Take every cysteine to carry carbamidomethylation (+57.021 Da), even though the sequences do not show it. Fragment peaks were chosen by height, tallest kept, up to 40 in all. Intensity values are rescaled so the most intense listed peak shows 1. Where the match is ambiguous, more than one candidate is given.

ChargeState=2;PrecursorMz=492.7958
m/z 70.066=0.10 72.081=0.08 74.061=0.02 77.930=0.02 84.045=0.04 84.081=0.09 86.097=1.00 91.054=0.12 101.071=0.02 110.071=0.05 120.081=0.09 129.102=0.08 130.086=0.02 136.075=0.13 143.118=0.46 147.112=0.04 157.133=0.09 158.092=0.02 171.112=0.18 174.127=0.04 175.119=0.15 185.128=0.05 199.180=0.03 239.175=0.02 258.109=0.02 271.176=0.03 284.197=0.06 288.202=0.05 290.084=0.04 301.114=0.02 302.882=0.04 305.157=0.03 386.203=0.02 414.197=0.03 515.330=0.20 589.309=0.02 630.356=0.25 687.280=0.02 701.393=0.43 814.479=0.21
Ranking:
* GLLADNLIR	99%
Calculated mass: 983.5764 Da
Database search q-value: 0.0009
Source protein: Dipeptidase 1 (Dpep1, P31428)
Position in protein: 340-348
Taxon: Mus musculus
Observed mass: 983.577 Da
Residues the ladder does not order: G1-L2, N6-L7
Fragment ions:
m/z 70.066=0.10(unknown) 72.081=0.08(unknown) 74.061=0.02(unknown) 77.930=0.02(unknown) 84.045=0.04(unknown) 84.081=0.09(unknown) 86.097=1.00(immonium L/I) 91.054=0.12(unknown) 101.071=0.02(unknown) 110.071=0.05(unknown) 120.081=0.09(unknown) 129.102=0.08(unknown) 130.086=0.02(unknown) 136.075=0.13(unknown) 143.118=0.46(a2) 147.112=0.04(unknown) 157.133=0.09(int LA-CO) 158.092=0.02(y1-NH3) 171.112=0.18(b2) 174.127=0.04(unknown) 175.119=0.15(y1) 185.128=0.05(int LA) 199.180=0.03(unknown) 239.175=0.02(unknown) 258.109=0.02(unknown) 271.176=0.03(y2-NH3) 284.197=0.06(b3) 288.202=0.05(y2) 290.084=0.04(unknown) 301.114=0.02(int ADN) 302.882=0.04(unknown) 305.157=0.03(unknown) 386.203=0.02(unknown) 414.197=0.03(int LADN) 515.330=0.20(y4) 589.309=0.02(unknown) 630.356=0.25(y5) 687.280=0.02(unknown) 701.393=0.43(y6) 814.479=0.21(y7)

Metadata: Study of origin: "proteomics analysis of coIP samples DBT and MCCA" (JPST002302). organism=Mus musculus. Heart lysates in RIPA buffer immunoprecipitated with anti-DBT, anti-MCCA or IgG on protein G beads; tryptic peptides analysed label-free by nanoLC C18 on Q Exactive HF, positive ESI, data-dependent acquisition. Protease used: trypsin. Fragmented using HCD.